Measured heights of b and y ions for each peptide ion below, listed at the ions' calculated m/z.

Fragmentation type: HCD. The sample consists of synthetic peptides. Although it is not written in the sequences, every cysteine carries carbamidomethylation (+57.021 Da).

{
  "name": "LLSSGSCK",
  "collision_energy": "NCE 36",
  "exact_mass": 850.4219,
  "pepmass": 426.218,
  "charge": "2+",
  "peaks": [[147.113, 5176, "y1"], [227.175, 1150, "b2"], [307.143, 6064, "y2"], [394.175, 3057, "y3"], [451.197, 1946, "y4"], [538.229, 3467, "y5"], [625.261, 10000, "y6"], [738.345, 2095, "y7"]]
}

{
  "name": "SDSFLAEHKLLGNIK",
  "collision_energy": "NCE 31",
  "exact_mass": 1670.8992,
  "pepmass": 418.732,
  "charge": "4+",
  "peaks": [[147.113, 3616, "y1"], [203.066, 4043, "b2"], [216.134, 299, "y4++"], [260.197, 1300, "y2"], [290.098, 873, "b3"], [308.199, 312, "y8+++"], [374.240, 453, "y3"], [374.893, 317, "y10+++"], [412.587, 414, "y11+++"], [431.261, 2439, "y4"], [437.167, 412, "b4"], [461.610, 371, "y12+++"], [461.795, 4858, "y8++"], [526.317, 1458, "y9++"], [544.345, 2141, "y5"], [561.835, 8115, "y10++"], [618.377, 10000, "y11++"], [657.429, 3086, "y6"], [691.911, 1813, "y12++"], [785.524, 2627, "y7"], [922.583, 1032, "y8"]]
}

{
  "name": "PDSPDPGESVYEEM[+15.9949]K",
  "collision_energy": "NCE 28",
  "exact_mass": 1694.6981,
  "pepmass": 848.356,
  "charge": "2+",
  "peaks": [[147.113, 410, "y1"], [213.087, 4021, "b2"], [294.148, 1400, "y2"], [300.119, 7358, "b3"], [397.172, 239, "b4"], [423.191, 752, "y3"], [512.199, 10000, "b5"], [552.233, 1153, "y4"], [592.761, 2649, "y10++"], [609.251, 152, "b6"], [650.274, 443, "y11++"], [666.273, 259, "b7"], [698.800, 2484, "y12++"], [715.297, 1772, "y5"], [742.316, 3308, "y13++"], [795.316, 1008, "b8"], [799.830, 81, "y14++"], [814.365, 546, "y6"], [882.348, 332, "b9"], [901.397, 1771, "y7"], [981.416, 439, "b10"], [1030.440, 346, "y8"], [1087.461, 586, "y9"], [1144.479, 383, "b11"], [1184.514, 9873, "y10"], [1273.522, 296, "b12"], [1299.541, 634, "y11"], [1396.594, 2094, "y12"], [1402.564, 357, "b13"], [1483.626, 532, "y13"], [1549.600, 54, "b14"], [1598.653, 242, "y14"]]
}

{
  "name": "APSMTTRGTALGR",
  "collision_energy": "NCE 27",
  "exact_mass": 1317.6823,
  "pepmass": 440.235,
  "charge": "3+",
  "peaks": [[169.097, 659, "b2"], [175.119, 342, "y1"], [232.140, 44, "y2"], [256.129, 150, "b3"], [345.224, 74, "y3"], [373.187, 65, "b7++"], [416.243, 298, "y8++"], [466.767, 1379, "y9++"], [487.740, 53, "b10++"], [532.287, 2063, "y10++"], [574.331, 141, "y6"], [575.803, 10000, "y11++"], [624.330, 2186, "y12++"]]
}